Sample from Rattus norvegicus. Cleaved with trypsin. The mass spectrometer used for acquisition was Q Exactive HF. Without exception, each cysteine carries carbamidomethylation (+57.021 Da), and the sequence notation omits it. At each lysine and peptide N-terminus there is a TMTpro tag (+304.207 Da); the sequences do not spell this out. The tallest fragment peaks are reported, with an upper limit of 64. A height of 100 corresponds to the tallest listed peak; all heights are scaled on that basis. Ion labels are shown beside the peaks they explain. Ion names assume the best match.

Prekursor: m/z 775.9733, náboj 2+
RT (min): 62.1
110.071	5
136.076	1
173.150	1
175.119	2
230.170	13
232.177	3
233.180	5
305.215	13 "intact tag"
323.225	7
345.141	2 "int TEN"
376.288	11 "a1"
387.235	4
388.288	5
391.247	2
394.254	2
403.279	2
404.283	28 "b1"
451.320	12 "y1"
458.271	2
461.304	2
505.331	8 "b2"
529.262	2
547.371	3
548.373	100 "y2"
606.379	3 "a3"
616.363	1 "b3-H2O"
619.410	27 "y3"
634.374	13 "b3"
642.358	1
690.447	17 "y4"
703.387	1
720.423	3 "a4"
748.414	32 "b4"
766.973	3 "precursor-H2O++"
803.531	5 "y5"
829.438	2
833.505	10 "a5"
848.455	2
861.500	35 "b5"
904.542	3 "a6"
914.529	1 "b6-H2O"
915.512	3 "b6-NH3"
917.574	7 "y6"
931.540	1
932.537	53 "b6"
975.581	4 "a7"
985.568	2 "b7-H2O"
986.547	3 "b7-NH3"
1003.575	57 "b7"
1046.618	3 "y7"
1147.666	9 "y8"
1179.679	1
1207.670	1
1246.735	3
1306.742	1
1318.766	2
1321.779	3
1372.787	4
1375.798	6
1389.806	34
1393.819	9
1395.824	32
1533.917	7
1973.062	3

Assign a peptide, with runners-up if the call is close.
1. VTENLAAPK (confidence 99%)